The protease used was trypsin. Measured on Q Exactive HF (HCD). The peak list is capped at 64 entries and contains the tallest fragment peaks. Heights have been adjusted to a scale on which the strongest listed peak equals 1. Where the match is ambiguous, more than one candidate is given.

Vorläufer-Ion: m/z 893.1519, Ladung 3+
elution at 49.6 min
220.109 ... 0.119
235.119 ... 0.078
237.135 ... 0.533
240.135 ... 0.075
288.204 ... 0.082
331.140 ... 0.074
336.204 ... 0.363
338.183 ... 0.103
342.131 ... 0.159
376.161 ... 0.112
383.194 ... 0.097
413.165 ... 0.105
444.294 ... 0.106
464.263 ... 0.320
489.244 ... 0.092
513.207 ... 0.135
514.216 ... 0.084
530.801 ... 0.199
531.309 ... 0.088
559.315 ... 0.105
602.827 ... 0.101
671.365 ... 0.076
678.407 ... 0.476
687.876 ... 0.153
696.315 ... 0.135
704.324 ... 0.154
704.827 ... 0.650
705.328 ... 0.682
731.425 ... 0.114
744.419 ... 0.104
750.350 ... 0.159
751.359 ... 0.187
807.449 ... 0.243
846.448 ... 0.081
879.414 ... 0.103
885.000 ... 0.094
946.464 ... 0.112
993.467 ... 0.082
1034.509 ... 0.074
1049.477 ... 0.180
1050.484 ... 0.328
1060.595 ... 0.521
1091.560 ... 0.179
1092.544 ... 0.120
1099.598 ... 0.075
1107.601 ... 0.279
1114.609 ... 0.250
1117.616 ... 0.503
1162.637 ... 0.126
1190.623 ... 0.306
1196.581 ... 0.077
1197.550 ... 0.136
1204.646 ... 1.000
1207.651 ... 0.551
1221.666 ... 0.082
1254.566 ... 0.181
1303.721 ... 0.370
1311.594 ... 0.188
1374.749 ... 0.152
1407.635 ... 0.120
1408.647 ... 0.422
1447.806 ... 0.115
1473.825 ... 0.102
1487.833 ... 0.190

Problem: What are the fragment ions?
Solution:
| m/z | ion |
|---|---|
| 288.204 | y2 +LR |
| 444.294 | y4 +GV |
| 678.407 | y6 +PH |
| 807.449 | y7 +E |
| 1060.595 | y10 +PGV |
| 530.801 | y10++ |
| 1117.616 | y11 +G |
| 559.315 | y11++ |
| 1204.646 | y12 +S |
| 602.827 | y12++ |
| 1303.721 | y13 +V |
| 1487.833 | y14 +K[+56.0262] |
| 744.419 | y14++ |
| 1107.601 | y22++ |
| 237.135 | b2 +VH |
| 336.204 | b3 +V |
| 464.263 | b4 +Q |
| 731.425 | b7 +PAV |
| 846.448 | b8 +D |
| 1091.560 | b11 +TSG |
| 1190.623 | b12 +V |
| 1374.749 | b13 +K[+56.0262] |
| 687.876 | b13++ |
| 1473.825 | b14 +V |
| 1099.598 | y11-H2O |
| 1162.637 | y23-H2O++ |
| 235.119 | int. PH |
| 383.194 | int. PAVD |

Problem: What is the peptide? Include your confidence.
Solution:
1. VHVQPAVDTSGVK[+56.0262]VSGPGVEPHGVLR | 0.90

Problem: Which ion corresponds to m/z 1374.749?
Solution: Identity of m/z 1374.749: b13 - the first 13 residues (VHVQPAVDTSGVK), charge 1+.

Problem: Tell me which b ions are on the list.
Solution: b2, b3, b4, b7, b8, b11, b12, b13 and b14.

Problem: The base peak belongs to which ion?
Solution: The ion at m/z 1204.646 is y12, corresponding to the last 12 residues (SGPGVEPHGVLR), charge 1+.